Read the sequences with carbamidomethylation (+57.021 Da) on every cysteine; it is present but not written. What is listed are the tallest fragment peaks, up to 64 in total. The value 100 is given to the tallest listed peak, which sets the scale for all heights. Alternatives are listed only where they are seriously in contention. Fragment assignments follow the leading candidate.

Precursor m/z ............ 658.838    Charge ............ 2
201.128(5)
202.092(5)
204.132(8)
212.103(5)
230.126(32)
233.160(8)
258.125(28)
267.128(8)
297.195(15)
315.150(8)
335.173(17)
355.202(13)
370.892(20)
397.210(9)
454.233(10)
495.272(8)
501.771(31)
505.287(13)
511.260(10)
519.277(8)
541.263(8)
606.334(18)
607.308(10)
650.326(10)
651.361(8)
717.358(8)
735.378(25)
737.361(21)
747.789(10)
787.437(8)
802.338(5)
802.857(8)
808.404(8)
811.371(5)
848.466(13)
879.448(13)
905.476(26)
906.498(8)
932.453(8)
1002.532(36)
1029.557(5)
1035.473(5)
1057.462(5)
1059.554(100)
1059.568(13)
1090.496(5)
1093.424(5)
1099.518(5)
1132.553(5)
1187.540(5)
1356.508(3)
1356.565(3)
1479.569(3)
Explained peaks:
mz,ion
204.132,y2
212.103,internal-GPG
230.126,a2
258.125,b2
315.150,b3
335.173,y3
397.210,internal-PGLE
501.771,y10++
505.287,y5
606.334,y6
650.326,precursor-NH3++
717.358,y7-H2O
735.378,y7
848.466,y8
905.476,y9
1002.532,y10
1059.554,y11
Top hit: AWGPGLETGIMGK (0.99)
Mods: none; Chemical formula: C59H93N15O17S; Explained intensity: 57%; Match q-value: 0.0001; Neutral mass: 1315.661 Da; Residues whose order the peaks leave open: A1-W2, G9-I10, G12-K13

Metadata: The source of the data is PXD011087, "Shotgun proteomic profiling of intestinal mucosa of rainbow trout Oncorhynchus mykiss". Origin (species): Oncorhynchus mykiss. Experimental condition: material: posterior intestinal mucosa; treatment: mock exposure (sterile tryptic soya broth); time: 3 days post exposure; extract: FASP tryptic digest. The proteins were cleaved with trypsin. The measurements were made on TripleTOF 5600.